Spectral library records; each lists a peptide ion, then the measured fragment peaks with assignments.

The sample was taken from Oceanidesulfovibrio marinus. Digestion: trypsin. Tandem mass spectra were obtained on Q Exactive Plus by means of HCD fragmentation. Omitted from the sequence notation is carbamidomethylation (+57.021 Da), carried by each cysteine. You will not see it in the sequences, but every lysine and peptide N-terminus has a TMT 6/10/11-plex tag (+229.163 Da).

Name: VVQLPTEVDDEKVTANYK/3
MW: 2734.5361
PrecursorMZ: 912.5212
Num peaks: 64
101.388 30
101.393 19
101.425 37
101.430 22
101.463 26
101.467 15
101.500 16
101.504 10
136.075 9 immonium Y
158.136 8
175.119 10
176.159 17
220.301 13
220.311 9
228.122 9
228.136 14 internal-VQ
228.206 10
228.220 8
230.170 100 whole tag
248.180 17
301.243 31 a1+
329.238 82 b1+
376.274 53 y1+
428.306 55 b2+
447.242 8
539.339 13 y2+
556.365 64 b3+
596.254 8
641.401 24 y7++
641.457 9 a4+
653.381 10 y3+
669.448 84 b4+
705.920 89 y8++
724.417 15 y4+
763.434 60 y9++
820.950 9 y10++
825.464 25 y5+
848.446 33
868.818 9
869.481 14
870.480 19 y11++
890.154 8
890.818 37
897.847 11
903.993 10
906.515 33 b12++
924.536 14 y6+
942.051 8
956.046 19 b13++
996.600 9 b7+
1025.050 8 y14-H2O++
1033.558 8
1034.053 99 y14++
1090.597 22 y15++
1099.612 12
1146.119 11 y16-NH3++
1154.625 16 y16++
1204.158 34 y17++
1210.687 16 b9+
1253.693 18
1280.709 8
1289.213 37
1289.713 93
1325.709 21 b10+
Estimated probability: 99%

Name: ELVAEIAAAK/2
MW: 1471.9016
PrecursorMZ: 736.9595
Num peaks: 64
110.071 4
120.081 10
136.076 8
158.092 5
175.119 34
176.159 5
213.087 5
221.275 8
230.170 48 whole tag
246.156 6
248.181 9
298.173 8
315.259 5
331.217 11 a1+
343.253 9
348.176 5
349.139 5
358.264 4 y1-H2O+
359.212 21 b1+
361.210 7
375.198 4
376.275 26 y1+
412.275 4
444.301 4 a2+
447.312 16 y2+
456.338 4
460.279 7
472.296 24 b2+
478.285 4
488.722 7
518.307 4
518.350 16 y3+
547.280 7
566.256 14
566.311 4
567.315 4
571.365 26 b3+
589.387 21 y4+
592.329 8
595.341 7
642.402 11 b4+
670.328 16
702.471 13 y5+
703.370 11
703.871 17
704.372 100
708.421 4
727.847 7
727.950 8 p-H2O++
771.444 22 b5+
774.398 5
831.514 9 y6+
884.528 12 b6+
890.438 4
902.550 21 y7+
922.522 4
955.569 7 b7+
1001.619 9 y8+
1026.604 6 b8+
1114.701 7 y9+
1250.615 5
1314.782 8
1315.783 12
1317.789 7
Estimated probability: 99%

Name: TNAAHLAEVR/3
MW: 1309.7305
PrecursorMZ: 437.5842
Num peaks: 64
110.071 100 immonium H
112.087 2 immonium R-NH3
115.087 2
116.071 21
136.075 3
158.092 5 y1-NH3+
172.071 4
175.119 25 y1+
181.108 2
185.128 2 internal-LA
201.087 2 internal-AE
221.270 3
223.155 4 internal-HL-CO
225.098 2
226.118 2
230.170 6 whole tag
248.180 2
251.150 4 internal-HL
257.160 10 y2-NH3+
274.187 28 y2+
283.678 3
285.155 2
314.171 2 internal-LAE
331.217 2 b1+
340.705 2
341.689 4
344.212 4
348.702 10
362.701 25 b5++
376.276 3
385.222 3 y3-H2O+
403.229 3 y3+
405.241 2
405.737 4
416.260 2
419.241 6 b6++
444.301 2
445.260 11 b2+
454.278 2
454.760 3 b7++
474.266 29 y4+
483.246 2
488.302 6 a3+
513.313 19
516.297 26 b3+
518.272 3
519.281 3 b8++
525.313 3
556.365 2
559.340 7 a4+
566.350 3
567.793 4
573.343 6
576.291 1
577.301 2
584.359 7
587.338 60 b4+
589.303 2
627.402 4
642.363 2
655.396 9
660.376 8
724.406 11
801.390 2
Estimated probability: 99%

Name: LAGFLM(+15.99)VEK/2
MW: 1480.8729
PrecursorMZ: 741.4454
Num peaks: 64
110.072 3
120.081 6 immonium F
136.076 4
149.045 2
155.081 1
167.055 3
175.119 3
176.160 2
183.149 3
227.102 2
229.118 2
230.066 4
230.170 19 whole tag
239.093 2
248.180 3
263.105 2
299.061 8
301.102 5
315.259 5 a1+
341.144 2
343.254 12 b1+
359.028 4
370.218 2
376.275 14 y1+
378.180 2
414.291 6 b2+
415.036 2
419.752 2
447.313 1
448.170 2
458.280 3
471.312 3 b3+
473.327 2
505.318 4 y2+
523.344 1
529.318 7
536.341 2
536.842 2
546.381 2
590.387 3 a4+
600.393 3
604.386 2 y3+
618.380 4 b4+
628.386 23
642.375 2
674.403 2
687.423 3 y4-CH4SO+
708.944 7
709.444 100 p-CH4SO++
713.477 3
720.406 4
720.740 4
731.465 3 b5+
732.436 2 p-H2O++
733.931 2
772.436 2
800.505 2 y5-CH4SO+
838.499 2
1004.593 2 y7-CH4SO+
1008.603 2
1075.635 3 y8-CH4SO+
1259.758 3
1260.759 3
1324.772 1
Estimated probability: 99%

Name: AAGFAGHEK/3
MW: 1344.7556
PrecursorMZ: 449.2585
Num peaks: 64
110.071 100 immonium H
112.087 7
115.087 6
120.081 18 immonium F
136.076 5
158.092 9
167.055 7
167.093 9
169.052 7
175.119 96
195.087 10
220.412 10
230.170 33 whole tag
248.180 84
271.176 9
291.183 8
305.181 24
306.168 7
313.707 5
321.692 44 y3++
325.215 5
332.684 7
334.679 15
343.014 5
345.013 6
350.203 15 y4++
359.212 14
360.027 6
361.025 43
361.723 6
363.022 45
372.244 6 b2+
376.275 45 y1+
407.232 14
415.764 6
416.748 30
417.685 58
417.735 37
418.763 9
421.229 8 b7++
427.250 8
429.265 16 b3+
431.085 7
439.774 6
440.266 29
443.255 8 p-H2O+++
472.295 14
485.750 6 b8++
487.307 8 y2-H2O+
505.317 63 y2+
538.345 9
541.317 6
548.338 9 a4+
576.334 30 b4+
581.361 8
594.824 10
609.355 42
642.378 7 y3+
647.371 19 b5+
699.398 8 y4+
704.392 47 b6+
722.443 12
738.426 13
739.422 16
Estimated probability: 99%